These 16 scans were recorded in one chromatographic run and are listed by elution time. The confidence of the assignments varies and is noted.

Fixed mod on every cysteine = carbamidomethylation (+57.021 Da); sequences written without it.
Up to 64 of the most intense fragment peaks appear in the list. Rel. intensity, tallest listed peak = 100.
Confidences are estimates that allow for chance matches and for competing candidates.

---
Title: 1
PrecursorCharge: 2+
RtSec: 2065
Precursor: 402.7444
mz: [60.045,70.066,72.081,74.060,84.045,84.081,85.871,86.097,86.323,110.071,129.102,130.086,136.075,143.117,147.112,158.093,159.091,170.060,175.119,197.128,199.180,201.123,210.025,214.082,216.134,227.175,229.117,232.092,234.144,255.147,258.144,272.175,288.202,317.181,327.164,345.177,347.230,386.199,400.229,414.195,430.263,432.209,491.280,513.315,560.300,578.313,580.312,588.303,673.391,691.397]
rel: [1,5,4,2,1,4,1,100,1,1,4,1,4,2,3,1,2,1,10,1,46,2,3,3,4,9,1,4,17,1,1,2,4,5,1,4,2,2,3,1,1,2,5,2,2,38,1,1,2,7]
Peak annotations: {"y1": 147.112, "y2": 234.144, "y3": 347.230, "y5": 491.280, "y6": 578.313, "y7": 691.397, "b2": 227.175, "y1-H2O": 129.102, "y1-NH3": 130.086, "y2-H2O": 216.134, "y6-H2O": 560.300, "y7-H2O": 673.391, "a2": 199.180, "LS internal": 201.123, "SSG-H2O internal": 214.082, "SSG internal": 232.092, "SGI internal": 258.144, "LSSG internal": 345.177, "immonium S": 60.045, "immonium K-NH3": 84.081, "immonium L/I": 86.097}
Putative IDs:
#1 LLSSGISK (prob. 99%)
Monoisotopic mass: 803.4753 Da
Precursor mass error: -1.3 ppm
Share of listed intensity explained: 80%
From protein: DNA-directed RNA polymerase subunit beta' (rpoC, A0A9R0U633)
Location: 941-948
Observed mass: 803.474 Da

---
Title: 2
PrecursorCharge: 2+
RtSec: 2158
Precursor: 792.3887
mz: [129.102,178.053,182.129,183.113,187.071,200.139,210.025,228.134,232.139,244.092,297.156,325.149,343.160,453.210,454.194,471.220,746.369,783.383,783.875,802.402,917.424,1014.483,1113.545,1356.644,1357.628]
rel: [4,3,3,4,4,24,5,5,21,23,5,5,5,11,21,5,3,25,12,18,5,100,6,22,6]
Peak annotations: {"y2": 232.139, "y8": 802.402, "y9": 917.424, "y10": 1014.483, "y11": 1113.545, "y14": 1356.644, "b2": 228.134, "b5": 471.220, "b4-NH3": 325.149, "b5-H2O": 453.210, "b5-NH3": 454.194, "a2": 200.139, "parent-H2O++": 783.383, "parent-NH3++": 783.875, "GE internal": 187.071, "GGE internal": 244.092, "VGGE internal": 343.160}
Putative IDs:
#1 QVGGEVPDGAEVVDGR (prob. 90%)
Monoisotopic mass: 1582.7587 Da
Precursor mass error: +2.6 ppm
Share of listed intensity explained: 90%
From protein: Organophosphate acid anhydrase (RAM_27240, A0A9R0P098)
Location: 32-47
Observed mass: 1582.763 Da

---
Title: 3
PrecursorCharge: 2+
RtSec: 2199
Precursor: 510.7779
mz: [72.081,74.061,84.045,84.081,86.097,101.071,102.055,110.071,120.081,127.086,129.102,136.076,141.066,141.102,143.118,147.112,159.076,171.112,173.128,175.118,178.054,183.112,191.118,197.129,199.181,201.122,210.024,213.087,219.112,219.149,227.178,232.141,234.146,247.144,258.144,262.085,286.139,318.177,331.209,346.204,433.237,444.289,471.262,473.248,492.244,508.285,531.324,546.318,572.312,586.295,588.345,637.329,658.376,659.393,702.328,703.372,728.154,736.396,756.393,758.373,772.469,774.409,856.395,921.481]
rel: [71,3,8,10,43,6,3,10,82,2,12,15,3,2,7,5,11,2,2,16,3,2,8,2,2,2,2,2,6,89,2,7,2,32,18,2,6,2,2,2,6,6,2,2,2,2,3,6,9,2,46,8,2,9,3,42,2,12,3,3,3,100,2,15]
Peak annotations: {"y1": 175.118, "y2": 232.141, "y3": 331.209, "y4": 444.289, "y5": 531.324, "y6": 588.345, "y7": 703.372, "y8": 774.409, "y9": 921.481, "b2": 247.144, "b3": 318.177, "y8-H2O": 756.393, "a2": 219.149, "SL-CO internal": 173.128, "SL-H2O internal": 183.112, "FA-CO internal": 191.118, "SL internal": 201.122, "FA internal": 219.112, "GSL internal": 258.144, "immonium V": 72.081, "immonium L/I": 86.097, "immonium F": 120.081}
Putative IDs:
#1 VFADGSLVGR (prob. 99%)
Monoisotopic mass: 1019.5400 Da
Precursor mass error: +1.2 ppm
Share of listed intensity explained: 75%
From protein: Amidohydrolase (RAM_43115, A0A9R0P6E6)
Location: 285-294
Observed mass: 1019.541 Da

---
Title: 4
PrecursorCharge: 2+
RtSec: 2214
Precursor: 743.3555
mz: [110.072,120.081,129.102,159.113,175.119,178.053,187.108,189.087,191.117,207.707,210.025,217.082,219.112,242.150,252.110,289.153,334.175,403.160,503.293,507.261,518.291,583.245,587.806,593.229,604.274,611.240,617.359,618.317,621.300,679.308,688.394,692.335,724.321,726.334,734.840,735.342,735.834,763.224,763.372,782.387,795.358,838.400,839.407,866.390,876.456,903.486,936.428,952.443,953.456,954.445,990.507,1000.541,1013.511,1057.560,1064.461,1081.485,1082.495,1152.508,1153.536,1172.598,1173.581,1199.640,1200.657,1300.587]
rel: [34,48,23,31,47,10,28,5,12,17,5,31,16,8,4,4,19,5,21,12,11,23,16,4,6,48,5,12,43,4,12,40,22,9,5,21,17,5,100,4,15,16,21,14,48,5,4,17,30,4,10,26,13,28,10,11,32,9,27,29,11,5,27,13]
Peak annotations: {"y1": 175.119, "y5": 503.293, "y6": 618.317, "y8": 838.400, "y9": 952.443, "y10": 1081.485, "y11": 1152.508, "b2": 187.108, "b3": 334.175, "y7-H2O": 763.372, "y10-NH3": 1064.461, "a2": 159.113, "parent-NH3++": 734.840, "immonium F": 120.081}
Putative IDs:
#1 SVFAENGYDGATVR (prob. 99%)
Monoisotopic mass: 1484.6896 Da
Precursor mass error: +4.6 ppm
Share of listed intensity explained: 31%
From protein: TetR family transcriptional regulator (RAM_11660, A0A9R0NUI4)
Location: 37-50
Observed mass: 1484.696 Da

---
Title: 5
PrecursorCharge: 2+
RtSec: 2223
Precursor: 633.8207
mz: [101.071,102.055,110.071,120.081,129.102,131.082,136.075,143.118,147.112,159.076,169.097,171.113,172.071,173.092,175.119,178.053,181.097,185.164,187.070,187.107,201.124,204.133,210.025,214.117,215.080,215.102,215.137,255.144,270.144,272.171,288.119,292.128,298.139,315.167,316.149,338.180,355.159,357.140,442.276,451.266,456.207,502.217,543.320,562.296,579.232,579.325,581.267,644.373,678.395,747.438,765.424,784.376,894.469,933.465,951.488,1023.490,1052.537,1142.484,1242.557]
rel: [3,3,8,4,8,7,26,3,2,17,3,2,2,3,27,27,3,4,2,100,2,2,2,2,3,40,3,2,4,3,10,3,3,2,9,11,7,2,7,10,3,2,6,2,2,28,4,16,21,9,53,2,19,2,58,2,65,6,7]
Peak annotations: {"y1": 175.119, "y2": 338.180, "y3": 451.266, "y4": 579.325, "y5": 678.395, "y6": 765.424, "y7": 894.469, "y8": 951.488, "y9": 1052.537, "b2": 215.102, "b3": 316.149, "b5": 502.217, "y4-NH3": 562.296, "b3-H2O": 298.139, "b4-H2O": 355.159, "a2": 187.107, "TG-CO internal": 131.082, "TG internal": 159.076, "GE internal": 187.070, "VT internal": 201.124, "TGE internal": 288.119, "SVQ internal": 315.167, "immonium Q": 101.071, "immonium E": 102.055, "immonium Y": 136.075}
Putative IDs:
#1 DVTGESVQLYR (prob. 99%)
Monoisotopic mass: 1265.6252 Da
Precursor mass error: +1.3 ppm
Share of listed intensity explained: 77%
From protein: IclR family transcriptional regulator (RAM_08745, A0A9R0U724)
Location: 79-89
Observed mass: 1265.627 Da

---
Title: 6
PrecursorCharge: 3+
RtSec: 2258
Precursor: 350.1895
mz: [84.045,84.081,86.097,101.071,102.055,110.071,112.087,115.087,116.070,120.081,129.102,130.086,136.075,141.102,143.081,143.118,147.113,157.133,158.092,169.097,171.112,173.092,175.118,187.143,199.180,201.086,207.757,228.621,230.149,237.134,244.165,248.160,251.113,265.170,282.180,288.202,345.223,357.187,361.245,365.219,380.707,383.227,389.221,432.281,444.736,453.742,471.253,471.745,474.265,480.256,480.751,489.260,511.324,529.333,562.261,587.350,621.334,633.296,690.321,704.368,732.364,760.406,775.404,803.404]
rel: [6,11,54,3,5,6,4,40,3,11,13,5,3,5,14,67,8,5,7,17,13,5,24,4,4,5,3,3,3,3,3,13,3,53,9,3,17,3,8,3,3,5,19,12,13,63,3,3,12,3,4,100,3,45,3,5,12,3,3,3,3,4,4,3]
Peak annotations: {"y1": 175.118, "y2": 288.202, "y3": 345.223, "y4": 474.265, "y5": 621.334, "y6++": 389.221, "y7++": 453.742, "y8++": 489.260, "b2": 143.081, "y1-NH3": 158.092, "y6-NH3": 760.406, "y6-NH3++": 380.707, "y7-H2O++": 444.736, "y8-H2O++": 480.256, "y8-NH3++": 480.751, "a2": 115.087, "GL-CO internal": 143.118, "GL internal": 171.112, "AE-CO internal": 173.092, "AE internal": 201.086, "AER internal": 357.187, "ERFE internal": 562.261, "immonium E-H2O": 84.045, "immonium L/I": 86.097, "immonium E": 102.055, "immonium R-NH3": 112.087, "immonium F": 120.081}
Putative IDs:
#1 AAERFEGLR (prob. 99%)
Monoisotopic mass: 1047.5461 Da
Precursor mass error: +0.5 ppm
Share of listed intensity explained: 64%
From protein: 27-O-demethylrifamycin SV methyltransferase (RAM_03320, G0FUS0)
Location: 225-233
Observed mass: 1047.547 Da

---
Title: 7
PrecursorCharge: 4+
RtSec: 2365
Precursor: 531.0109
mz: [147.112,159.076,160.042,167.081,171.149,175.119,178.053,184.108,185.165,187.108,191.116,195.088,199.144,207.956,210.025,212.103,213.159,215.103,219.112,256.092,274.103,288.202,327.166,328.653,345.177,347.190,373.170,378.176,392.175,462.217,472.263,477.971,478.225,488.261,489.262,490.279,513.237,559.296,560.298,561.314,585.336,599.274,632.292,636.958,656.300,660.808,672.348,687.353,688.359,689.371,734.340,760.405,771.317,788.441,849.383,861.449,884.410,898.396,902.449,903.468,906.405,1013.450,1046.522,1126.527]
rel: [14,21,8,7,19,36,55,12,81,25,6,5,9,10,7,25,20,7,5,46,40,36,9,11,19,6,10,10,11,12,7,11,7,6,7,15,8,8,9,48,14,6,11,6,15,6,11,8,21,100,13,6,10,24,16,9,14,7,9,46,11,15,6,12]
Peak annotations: {"y1": 147.112, "y3": 347.190, "y4": 462.217, "y5": 599.274, "y6": 656.300, "y6++": 328.653, "y7": 771.317, "y8": 884.410, "y9": 1013.450, "y10": 1126.527, "y11++": 632.292, "y12++": 660.808, "y13++": 734.340, "y15++": 849.383, "y16++": 906.405, "y17+++": 636.958, "y17++++": 477.971, "b2": 213.159, "a2": 185.165, "y17++++ M+1": 478.225}
Putative IDs:
#1 LVPNTEFGHLEIDGHDAEK (prob. 99%)
Monoisotopic mass: 2120.0174 Da
Precursor mass error: -1.4 ppm
Share of listed intensity explained: 27%
From protein: Polyphosphate glucokinase (RAM_13220, A0A9R0NUY5)
Location: 153-171
Observed mass: 2120.014 Da

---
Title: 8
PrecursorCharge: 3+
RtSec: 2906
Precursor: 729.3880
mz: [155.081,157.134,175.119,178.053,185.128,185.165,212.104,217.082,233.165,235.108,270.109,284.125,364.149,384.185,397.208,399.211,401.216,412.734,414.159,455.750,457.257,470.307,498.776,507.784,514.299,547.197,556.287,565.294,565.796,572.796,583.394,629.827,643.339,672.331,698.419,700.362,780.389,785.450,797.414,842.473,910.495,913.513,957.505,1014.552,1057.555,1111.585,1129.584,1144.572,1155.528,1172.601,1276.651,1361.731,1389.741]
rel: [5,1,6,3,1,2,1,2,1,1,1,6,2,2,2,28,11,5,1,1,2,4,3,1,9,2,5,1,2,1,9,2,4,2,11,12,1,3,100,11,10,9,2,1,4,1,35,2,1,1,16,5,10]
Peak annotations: {"y1": 175.119, "y3": 401.216, "y4": 514.299, "y5": 643.339, "y6": 700.362, "y7": 797.414, "y7++": 399.211, "y8": 910.495, "y8++": 455.750, "y9": 1057.555, "y10": 1172.601, "b4": 470.307, "b5": 583.394, "b6": 698.419, "b7": 785.450, "b8": 842.473, "b9": 913.513, "b9++": 457.257, "b10": 1014.552, "b10++": 507.784, "b11": 1129.584, "b11++": 565.294, "b12": 1276.651, "b13": 1389.741, "y3-NH3": 384.185, "y7-NH3": 780.389, "b8-H2O++": 412.734, "b10-H2O++": 498.776, "b11-H2O": 1111.585, "b11-H2O++": 556.287, "b12-H2O++": 629.827, "PG internal": 155.081, "TD internal": 217.082, "PGE internal": 284.125, "TDF internal": 364.149, "LPGE internal": 397.208, "b11++ M+1": 565.796}
Putative IDs:
#1 RVTIIDSGATDFLPGELPER (prob. 99%)
Monoisotopic mass: 2185.1379 Da
Precursor mass error: +2.0 ppm
Share of listed intensity explained: 92%
From protein: DNA-directed RNA polymerase subunit beta' (rpoC, A0A9R0U633)
Location: 1149-1168
Observed mass: 2185.142 Da

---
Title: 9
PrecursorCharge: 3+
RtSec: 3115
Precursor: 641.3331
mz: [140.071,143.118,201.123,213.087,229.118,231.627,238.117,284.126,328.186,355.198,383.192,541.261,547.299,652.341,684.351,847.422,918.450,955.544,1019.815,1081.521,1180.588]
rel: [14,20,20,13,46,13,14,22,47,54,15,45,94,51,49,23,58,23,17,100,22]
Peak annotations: {"y4": 547.299, "y5": 684.351, "y6": 847.422, "y7": 918.450, "y8": 1081.521, "y8++": 541.261, "y9": 1180.588, "b2-H2O": 213.087, "b3-H2O": 284.126, "b4-H2O": 383.192, "LD-CO internal": 201.123, "LD internal": 229.118, "VLD internal": 328.186}
Putative IDs:
#1 ETAVLDLVYAYHPQFR (prob. 90%)
Monoisotopic mass: 1920.9734 Da
Precursor mass error: +2.1 ppm
Share of listed intensity explained: 73%
From protein: Arginine deiminase (arcA, A0A9R0NQB8)
Location: 176-191
Observed mass: 1920.977 Da

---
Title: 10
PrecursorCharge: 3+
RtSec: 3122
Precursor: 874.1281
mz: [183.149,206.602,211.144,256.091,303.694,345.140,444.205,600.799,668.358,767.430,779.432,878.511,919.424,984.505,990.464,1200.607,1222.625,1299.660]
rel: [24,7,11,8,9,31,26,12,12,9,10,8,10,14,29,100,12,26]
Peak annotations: {"y8": 919.424, "y9": 990.464, "y11": 1200.607, "y11++": 600.799, "y12": 1299.660, "b5": 444.205, "b13": 1222.625, "PL-CO internal": 183.149, "PL internal": 211.144, "DTGA internal": 345.140}
Putative IDs:
#1 VDTGAPLPTLADAVVPLAYTDGHQAK (prob. 60%)
Observed mass: 2619.362 Da

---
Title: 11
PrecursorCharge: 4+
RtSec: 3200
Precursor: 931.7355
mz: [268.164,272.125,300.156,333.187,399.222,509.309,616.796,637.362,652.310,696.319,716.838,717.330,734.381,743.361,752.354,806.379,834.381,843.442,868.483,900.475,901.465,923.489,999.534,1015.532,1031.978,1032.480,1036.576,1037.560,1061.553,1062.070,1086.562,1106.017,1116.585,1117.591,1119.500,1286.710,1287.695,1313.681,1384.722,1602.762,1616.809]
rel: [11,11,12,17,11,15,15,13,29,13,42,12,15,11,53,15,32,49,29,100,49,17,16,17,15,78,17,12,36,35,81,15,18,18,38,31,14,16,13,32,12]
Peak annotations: {"y3": 333.187, "y7": 843.442, "y8": 900.475, "y9": 999.534, "y10": 1086.562, "y12": 1313.681, "y13": 1384.722, "y21++": 1061.553, "b8": 806.379, "b11": 1119.500, "b12++": 616.796, "b13++": 652.310, "b14++": 716.838, "b15++": 752.354, "b16": 1602.762, "y14-H2O++": 734.381, "b15-H2O++": 743.361, "AVP internal": 268.164, "AEA internal": 272.125, "EAV internal": 300.156, "PAVGLA internal": 509.309}
Putative IDs:
#1 TGQPGHVEPSEIAEAVPAVGLAQTANISVGPNWIGTR (prob. 90%)
Monoisotopic mass: 3722.9016 Da
Precursor mass error: +3.0 ppm
Share of listed intensity explained: 58%
From protein: DUF3052 domain-containing protein (RAM_10745, A0A9R0NU10)
Location: 96-132
Observed mass: 3722.913 Da

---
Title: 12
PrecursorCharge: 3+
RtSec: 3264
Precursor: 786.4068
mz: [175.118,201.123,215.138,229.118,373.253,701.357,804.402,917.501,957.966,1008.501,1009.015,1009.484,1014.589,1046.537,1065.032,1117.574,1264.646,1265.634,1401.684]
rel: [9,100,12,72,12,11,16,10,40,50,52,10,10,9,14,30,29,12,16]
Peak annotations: {"y1": 175.118, "y3": 373.253, "y7": 804.402, "y8": 917.501, "y9": 1046.537, "y10": 1117.574, "y11": 1264.646, "y12": 1401.684, "y12++": 701.357, "y17++": 957.966, "y18++": 1008.501, "y19++": 1065.032, "b2": 229.118, "a2": 201.123, "LT internal": 215.138}
Putative IDs:
#1 DILTGVEDLHFAELTSQDVVR (prob. 99%)
Monoisotopic mass: 2356.1911 Da
Precursor mass error: +3.2 ppm
Share of listed intensity explained: 84%
From protein: PhoH-like protein (RAM_33990, A0A9R0P2R5)
Location: 243-263
Observed mass: 2356.199 Da

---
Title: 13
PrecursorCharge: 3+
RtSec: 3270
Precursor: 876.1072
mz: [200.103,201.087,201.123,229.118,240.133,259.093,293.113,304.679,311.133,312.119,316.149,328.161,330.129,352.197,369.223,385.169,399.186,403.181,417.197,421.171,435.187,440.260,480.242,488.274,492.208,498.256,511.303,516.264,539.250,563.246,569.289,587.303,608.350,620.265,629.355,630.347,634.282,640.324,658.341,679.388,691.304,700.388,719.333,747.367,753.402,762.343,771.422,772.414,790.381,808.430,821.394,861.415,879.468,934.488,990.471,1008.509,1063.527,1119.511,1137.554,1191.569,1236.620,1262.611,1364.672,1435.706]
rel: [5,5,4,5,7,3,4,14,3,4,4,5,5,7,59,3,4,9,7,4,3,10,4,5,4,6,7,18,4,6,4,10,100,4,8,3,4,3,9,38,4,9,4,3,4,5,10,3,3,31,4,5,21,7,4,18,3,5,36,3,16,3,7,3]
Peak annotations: {"y3": 369.223, "y4": 440.260, "y5": 511.303, "y6": 608.350, "y6++": 304.679, "y7": 679.388, "y8": 808.430, "y9": 879.468, "y10": 1008.509, "y11": 1137.554, "y12": 1236.620, "y13": 1364.672, "y14": 1435.706, "b2": 201.123, "b4": 417.197, "b5": 516.264, "b6": 629.355, "b7": 700.388, "b8": 771.422, "b9": 934.488, "b10": 1063.527, "b12": 1262.611, "y3-NH3": 352.197, "y19-H2O++": 990.471, "b4-H2O": 399.186, "b5-H2O": 498.256, "a5": 488.274, "QA internal": 200.103, "EA internal": 201.087, "EV internal": 229.118, "APA internal": 240.133, "EE internal": 259.093, "YE internal": 293.113, "EEA-H2O internal": 312.119, "SEV internal": 316.149, "QAQ internal": 328.161, "EEA internal": 330.129, "SSEV internal": 403.181, "YEQ internal": 421.171, "AAYE internal": 435.187, "AYEQ internal": 492.208}
Putative IDs:
#1 LSSEVIAAYEQAQVEEAEAPAAPPR (prob. 99%)
Monoisotopic mass: 2625.2922 Da
Precursor mass error: +2.9 ppm
Share of listed intensity explained: 84%
From protein: Lysyl tRNA synthetase-like protein (RAM_08690, A0A9R0U739)
Location: 100-124
Observed mass: 2625.300 Da

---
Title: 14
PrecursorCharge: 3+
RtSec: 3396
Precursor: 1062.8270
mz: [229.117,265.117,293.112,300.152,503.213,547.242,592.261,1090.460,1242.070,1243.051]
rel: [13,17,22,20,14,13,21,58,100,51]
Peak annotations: {"y10": 1090.460, "b2": 293.112, "b5": 592.261, "b4-H2O": 503.213, "a2": 265.117, "ID internal": 229.117}
Putative IDs:
#1 EYIDALPSGSFVAISHFFDPEDEDSATAR (prob. 60%)
Observed mass: 3185.459 Da

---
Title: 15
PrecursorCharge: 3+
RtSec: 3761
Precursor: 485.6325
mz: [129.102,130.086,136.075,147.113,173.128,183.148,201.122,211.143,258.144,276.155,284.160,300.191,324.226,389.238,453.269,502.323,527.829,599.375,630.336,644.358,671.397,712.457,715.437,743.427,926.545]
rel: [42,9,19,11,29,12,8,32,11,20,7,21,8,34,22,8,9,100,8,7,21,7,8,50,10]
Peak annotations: {"y1": 147.113, "y2": 276.155, "y3": 389.238, "y4": 502.323, "y5": 599.375, "y5++": 300.191, "y6": 712.457, "y8": 926.545, "y9++": 527.829, "y12++": 671.397, "b2": 201.122, "b6": 644.358, "b7": 743.427, "y1-H2O": 129.102, "y1-NH3": 130.086, "y2-H2O": 258.144, "b3-H2O": 284.160, "a2": 173.128, "a7": 715.437, "LP-CO internal": 183.148, "LP internal": 211.143, "LPL internal": 324.226, "PLLE internal": 453.269}
Putative IDs:
#1 ISTVKDVLPLLEK (prob. 99%)
Monoisotopic mass: 1453.8756 Da
Precursor mass error: +0.1 ppm
Share of listed intensity explained: 95%
From protein: Chaperonin GroEL (groEL, A0A9R0UDX7)
Location: 225-237
Observed mass: 1453.876 Da

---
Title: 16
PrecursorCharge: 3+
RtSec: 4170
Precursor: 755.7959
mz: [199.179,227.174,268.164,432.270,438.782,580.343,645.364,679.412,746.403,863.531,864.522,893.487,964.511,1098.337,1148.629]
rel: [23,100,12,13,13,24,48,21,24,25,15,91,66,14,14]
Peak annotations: {"y7": 645.364, "y8": 746.403, "y9": 893.487, "y10": 964.511, "y12": 1148.629, "b2": 227.174, "a2": 199.179, "PVA internal": 268.164}
Putative IDs:
#1 LLVPVAVAAAVLAIAFTGTGLAAR (prob. 90%)
Monoisotopic mass: 2264.3620 Da
Precursor mass error: +1.7 ppm
Share of listed intensity explained: 75%
From protein: Anti-sigma-D factor RsdA sigma factor binding region domain-containing protein (RAM_03930, A0A9R0NRH8)
Location: 105-128
Observed mass: 2264.366 Da

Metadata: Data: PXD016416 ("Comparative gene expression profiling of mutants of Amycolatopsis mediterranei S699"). The sample was prepared from Amycolatopsis mediterranei S699. The sample: material: cells. Peptides were produced with trypsin as the protease. The spectra were recorded on Q Exactive.